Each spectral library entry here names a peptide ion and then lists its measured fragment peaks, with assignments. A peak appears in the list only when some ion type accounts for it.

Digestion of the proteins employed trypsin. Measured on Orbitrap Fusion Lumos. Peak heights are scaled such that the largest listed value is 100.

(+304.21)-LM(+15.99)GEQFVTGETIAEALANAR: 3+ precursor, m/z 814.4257
120.081  37 imm F
175.119  10 y(1)
187.071  15 internal GE
270.108  10 internal TGE-H2O
288.118  13 internal TGE
360.198  14 y(3)
418.297  30 b(1)
431.234  33 y(4)
544.320  21 y(5)
565.332  44 b(2)
615.356  39 y(6)
622.353  20 b(3)
744.398  51 y(7)
751.397  52 b(4)
879.454  100 b(5)
928.516  32 y(9)
962.523  13 b(6)-CH4SO
1026.523  49 b(6)
1029.566  34 y(10)
1125.589  36 b(7)
1158.604  12 y(11)
1215.632  26 y(12)
1316.677  45 y(13)
Confidence: 0.99

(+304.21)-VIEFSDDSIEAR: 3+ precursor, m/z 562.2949
120.081  55 imm F
246.156  20 y(2)
305.214  23 tag ion
375.199  18 y(3)
404.282  80 b(1)
488.281  17 y(4)
517.366  59 b(2)
575.313  42 y(5)
646.409  100 b(3)
690.343  31 y(6)
793.478  16 b(4)
805.367  31 y(7)
892.397  42 y(8)
1039.471  13 y(9)
Confidence: 0.99

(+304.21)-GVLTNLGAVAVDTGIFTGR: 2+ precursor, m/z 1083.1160
362.235  34 b(1)
433.309  18 a(2)
461.303  52 b(2)
480.254  11 y(4)
574.387  44 b(3)
650.354  9 y(6)
675.433  18 b(4)
751.407  100 y(7)
789.477  29 b(5)
866.430  12 y(8)
902.561  18 b(6)
959.583  13 b(7)
1030.619  15 b(8)
1036.536  14 y(10)
1074.607  18 prec-NH3²⁺
1075.101  29 prec-NH3²⁺ iso1
1129.688  14 b(9)
1135.615  9 y(11)
1136.615  11 y(11) iso1
1200.725  8 b(10)
1263.664  27 y(13)
1264.670  36 y(13) iso1
1376.757  8 y(14)
1490.791  10 y(15)
1591.840  15 y(16)
1991.099  9 b(18)
Confidence: 0.99